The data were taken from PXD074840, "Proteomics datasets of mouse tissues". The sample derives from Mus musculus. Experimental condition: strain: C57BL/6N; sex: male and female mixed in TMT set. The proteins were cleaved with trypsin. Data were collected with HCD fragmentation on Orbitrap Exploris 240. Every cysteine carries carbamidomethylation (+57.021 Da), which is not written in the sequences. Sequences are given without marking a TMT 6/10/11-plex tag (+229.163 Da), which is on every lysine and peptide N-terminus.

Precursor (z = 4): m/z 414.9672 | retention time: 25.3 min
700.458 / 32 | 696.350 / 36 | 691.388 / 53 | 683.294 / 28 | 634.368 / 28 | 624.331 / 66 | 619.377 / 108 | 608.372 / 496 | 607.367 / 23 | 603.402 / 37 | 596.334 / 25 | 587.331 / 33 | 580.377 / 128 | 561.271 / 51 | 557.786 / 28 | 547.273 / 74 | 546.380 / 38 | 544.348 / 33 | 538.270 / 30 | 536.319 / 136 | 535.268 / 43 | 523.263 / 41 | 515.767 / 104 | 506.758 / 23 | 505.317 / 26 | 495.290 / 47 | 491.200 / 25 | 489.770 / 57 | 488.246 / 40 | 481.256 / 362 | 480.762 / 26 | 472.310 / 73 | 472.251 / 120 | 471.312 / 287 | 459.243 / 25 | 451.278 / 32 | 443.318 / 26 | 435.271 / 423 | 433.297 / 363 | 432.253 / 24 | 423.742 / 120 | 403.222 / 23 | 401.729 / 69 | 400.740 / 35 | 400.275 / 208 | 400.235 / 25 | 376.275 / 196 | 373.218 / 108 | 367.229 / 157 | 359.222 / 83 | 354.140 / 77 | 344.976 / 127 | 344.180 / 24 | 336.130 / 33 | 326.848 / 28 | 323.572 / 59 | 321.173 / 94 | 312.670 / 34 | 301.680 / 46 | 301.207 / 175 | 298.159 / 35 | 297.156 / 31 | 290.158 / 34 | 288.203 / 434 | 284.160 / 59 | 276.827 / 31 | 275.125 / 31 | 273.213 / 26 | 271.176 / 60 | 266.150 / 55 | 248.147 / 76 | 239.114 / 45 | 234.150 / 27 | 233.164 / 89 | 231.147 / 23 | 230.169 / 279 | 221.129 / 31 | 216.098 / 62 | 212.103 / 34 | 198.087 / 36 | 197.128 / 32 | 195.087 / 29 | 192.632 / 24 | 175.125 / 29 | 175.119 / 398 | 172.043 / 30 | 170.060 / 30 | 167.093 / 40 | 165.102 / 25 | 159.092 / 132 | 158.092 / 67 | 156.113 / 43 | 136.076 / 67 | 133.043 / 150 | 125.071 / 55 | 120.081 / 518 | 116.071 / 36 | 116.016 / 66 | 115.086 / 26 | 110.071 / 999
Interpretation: AVAHHTDCTFIR (99%)
Modified residues: only the fixed ones | Chemical formula: C69[13C]4H114N21[15N]O20S | Calculated monoisotopic mass: 1655.8405 Da | Source protein: 26S proteasome regulatory subunit 8 (Psmc5, P62196) | Location: 202-213 | Organism: Mus musculus | Measured neutral mass: 1655.840 Da
Fragment assignments: 175.119 y1, 288.203 y2, 435.271 y3, 536.319 y4, 696.350 y5, 301.207 b1, 400.275 b2, 471.312 b3, 608.372 b4, 373.218 b5^2+, 423.742 b6^2+, 481.256 b7^2+, 321.173 b7^3+, 561.271 b8^2+, 158.092 y1-NH3, 271.176 y2-NH3, 472.251 b7-H2O^2+, 273.213 a1, 443.318 a3, 580.377 a4, 239.114 internal-HT, 275.125 internal-HH, 336.130 internal-HTD-H2O, 354.140 internal-HTD, 491.200 internal-HHTD, 110.071 imm(H), 120.081 imm(F), 133.043 imm(C(cam)), 230.169 whole tag